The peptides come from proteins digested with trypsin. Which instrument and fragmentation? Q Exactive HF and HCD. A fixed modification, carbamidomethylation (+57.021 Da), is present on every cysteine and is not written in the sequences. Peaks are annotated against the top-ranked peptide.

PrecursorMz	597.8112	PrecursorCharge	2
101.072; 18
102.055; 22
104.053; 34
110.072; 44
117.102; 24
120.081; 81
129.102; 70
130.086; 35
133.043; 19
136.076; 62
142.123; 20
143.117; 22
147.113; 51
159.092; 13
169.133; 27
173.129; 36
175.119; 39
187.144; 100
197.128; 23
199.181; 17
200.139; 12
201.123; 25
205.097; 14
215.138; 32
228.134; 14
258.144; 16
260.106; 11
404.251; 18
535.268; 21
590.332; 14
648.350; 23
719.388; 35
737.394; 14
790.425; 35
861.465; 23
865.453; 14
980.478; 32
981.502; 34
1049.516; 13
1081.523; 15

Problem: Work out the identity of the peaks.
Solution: y1 +K 147.113 | y4 +GLS 404.251 | y5 +W 590.332 | y6 +F 737.394 | y8 +GA 865.453 | y9 +D 980.478 | y10 +T 1081.523 | b2 +LT 215.138 | y1-H2O 129.102 | y1-NH3 130.086 | y6-H2O 719.388 | y7-H2O 790.425 | b2-H2O 197.128 | a2 187.144 | internal LS-CO 173.129 | internal LS 201.123 | internal GLS 258.144 | immonium F 120.081 | immonium W 159.092

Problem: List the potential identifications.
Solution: LTDGAFWGLSK (99%)

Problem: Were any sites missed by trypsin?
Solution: None.